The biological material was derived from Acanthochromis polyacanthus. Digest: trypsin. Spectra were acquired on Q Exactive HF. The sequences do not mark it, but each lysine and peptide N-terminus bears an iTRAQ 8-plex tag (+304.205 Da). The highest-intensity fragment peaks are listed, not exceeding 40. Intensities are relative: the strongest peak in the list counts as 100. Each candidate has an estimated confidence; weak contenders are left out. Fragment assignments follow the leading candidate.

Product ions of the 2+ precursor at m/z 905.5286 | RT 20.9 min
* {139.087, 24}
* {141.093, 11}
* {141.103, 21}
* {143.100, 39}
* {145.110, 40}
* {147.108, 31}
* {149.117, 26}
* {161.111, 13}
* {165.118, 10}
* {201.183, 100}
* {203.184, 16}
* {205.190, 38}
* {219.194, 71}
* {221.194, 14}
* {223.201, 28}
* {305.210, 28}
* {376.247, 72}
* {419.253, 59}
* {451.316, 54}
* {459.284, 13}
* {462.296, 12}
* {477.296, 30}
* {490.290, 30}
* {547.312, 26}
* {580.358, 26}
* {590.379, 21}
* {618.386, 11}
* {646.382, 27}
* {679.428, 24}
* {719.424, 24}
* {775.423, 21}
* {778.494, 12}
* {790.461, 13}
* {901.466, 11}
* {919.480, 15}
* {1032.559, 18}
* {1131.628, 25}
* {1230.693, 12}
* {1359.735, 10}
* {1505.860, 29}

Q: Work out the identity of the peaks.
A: {"305.210": "cleaved tag", "419.253": "b1", "451.316": "y1", "462.296": "a2", "490.290": "b2", "547.312": "b3", "580.358": "y2", "618.386": "a4", "646.382": "b4", "679.428": "y3", "775.423": "b5", "778.494": "y4", "901.466": "b7-18", "919.480": "b7", "1032.559": "b8", "1131.628": "b9", "1230.693": "b10", "1359.735": "b11"}

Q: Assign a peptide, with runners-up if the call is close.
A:
1. NAGVEGSLVVEK: 99%

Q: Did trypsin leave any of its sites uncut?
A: None were missed.

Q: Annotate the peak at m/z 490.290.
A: The peak at m/z 490.290 is assigned to b2, which represents the first 2 residues (NA), charge 1+.

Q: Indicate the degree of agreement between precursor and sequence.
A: Since the calculated m/z is 905.5301, the error works out to -1.7 ppm.

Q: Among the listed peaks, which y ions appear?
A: y1, y2, y3 and y4.